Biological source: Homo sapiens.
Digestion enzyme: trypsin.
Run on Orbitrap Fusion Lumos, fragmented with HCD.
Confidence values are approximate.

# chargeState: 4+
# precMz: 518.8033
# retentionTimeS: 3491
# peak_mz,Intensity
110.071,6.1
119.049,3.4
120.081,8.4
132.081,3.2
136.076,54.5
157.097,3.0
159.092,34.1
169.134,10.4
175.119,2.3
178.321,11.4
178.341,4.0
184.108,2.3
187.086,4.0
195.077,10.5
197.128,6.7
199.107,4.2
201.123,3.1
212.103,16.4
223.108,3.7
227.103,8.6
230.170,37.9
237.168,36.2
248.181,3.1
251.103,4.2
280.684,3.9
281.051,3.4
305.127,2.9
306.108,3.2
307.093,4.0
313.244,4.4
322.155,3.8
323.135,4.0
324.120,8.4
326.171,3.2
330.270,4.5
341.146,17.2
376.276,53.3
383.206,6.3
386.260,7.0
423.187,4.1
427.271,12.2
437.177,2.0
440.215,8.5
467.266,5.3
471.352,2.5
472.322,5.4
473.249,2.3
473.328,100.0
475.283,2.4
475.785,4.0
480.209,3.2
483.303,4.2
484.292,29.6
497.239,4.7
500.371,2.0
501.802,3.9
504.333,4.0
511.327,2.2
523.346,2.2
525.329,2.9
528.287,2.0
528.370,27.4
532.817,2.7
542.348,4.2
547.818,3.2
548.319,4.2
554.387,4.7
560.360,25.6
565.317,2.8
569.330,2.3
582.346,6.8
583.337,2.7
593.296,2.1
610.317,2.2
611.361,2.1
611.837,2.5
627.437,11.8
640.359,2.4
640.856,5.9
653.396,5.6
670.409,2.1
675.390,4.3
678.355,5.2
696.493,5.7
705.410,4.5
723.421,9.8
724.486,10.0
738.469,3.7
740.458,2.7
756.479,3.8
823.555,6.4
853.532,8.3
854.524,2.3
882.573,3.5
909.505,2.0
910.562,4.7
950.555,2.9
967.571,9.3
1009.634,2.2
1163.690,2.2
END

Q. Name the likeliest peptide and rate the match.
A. NPEVGLK[+229.1629]PVWYSPK[+229.1629]
Match confidence: 0.99

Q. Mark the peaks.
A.
y1 376.276
y2 473.328
y2²⁺ 237.168
y3 560.360
y3²⁺ 280.684
y4 723.421
y5 909.505
y13³⁺ 653.396
b2 212.103
b3 341.146
b4 440.215
b5 497.239
b6 610.317
b7 967.571
b7²⁺ 484.292
b8²⁺ 532.817
b9 1163.690
b9²⁺ 582.346
b10²⁺ 675.390
y3-H2O 542.348
y4-H2O 705.410
b2-NH3 195.077
b3-H2O 323.135
b3-NH3 324.120
b4-NH3 423.187
b5-NH3 480.209
b6-NH3 593.296
b7-NH3 950.555
b7-H2O²⁺ 475.283
b7-NH3²⁺ 475.785
a2 184.108
VG internal 157.097
PV-CO internal 169.134
PV internal 197.128
PE-CO internal 199.107
YS-CO internal 223.108
PE internal 227.103
YS internal 251.103
PEV internal 326.171
PVW internal 383.206
LK[+229.1629] internal 471.352
GLK[+229.1629] internal 528.370
K[+229.1629]PV internal 554.387
VGLK[+229.1629] internal 627.437
PEVGLK[+229.1629] internal 853.532
imm(Y) 136.076
imm(W) 159.092
cleaved tag 230.170

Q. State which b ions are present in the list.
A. b2, b3, b4, b5, b6, b7, b8, b9 and b10.